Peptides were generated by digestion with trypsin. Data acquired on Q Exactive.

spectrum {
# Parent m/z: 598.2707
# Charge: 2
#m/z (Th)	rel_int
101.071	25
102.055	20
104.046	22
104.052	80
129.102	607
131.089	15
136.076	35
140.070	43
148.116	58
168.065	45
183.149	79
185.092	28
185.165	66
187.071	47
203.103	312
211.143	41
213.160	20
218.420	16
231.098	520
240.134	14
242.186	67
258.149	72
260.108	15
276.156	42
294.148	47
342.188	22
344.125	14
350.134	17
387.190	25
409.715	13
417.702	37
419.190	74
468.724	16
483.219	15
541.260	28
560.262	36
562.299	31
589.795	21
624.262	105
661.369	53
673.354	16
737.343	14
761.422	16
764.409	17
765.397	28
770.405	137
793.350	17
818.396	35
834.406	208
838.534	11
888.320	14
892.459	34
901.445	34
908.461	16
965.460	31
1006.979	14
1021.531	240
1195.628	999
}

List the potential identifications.
TEMPISQDM(+15.99)K (99%)

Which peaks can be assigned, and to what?
294.15,y2
624.26,y5
737.34,y6
834.41,y7
417.70,y7^2
965.46,y8
483.22,y8^2
231.10,b2
129.10,y1-H2O
560.26,y5-CH4SO
770.41,y7-CH4SO
901.45,y8-CH4SO
344.13,b3-H2O
203.10,a2
541.26,int PISQD
101.07,immonium Q
102.06,immonium E
104.05,immonium M

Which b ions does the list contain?
b2.

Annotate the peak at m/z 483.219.
m/z 483.219 is identified as y8^2, representing the last 8 residues (MPISQDMK), charge 2+.

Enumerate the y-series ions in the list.
y2, y5, y6, y7 and y8.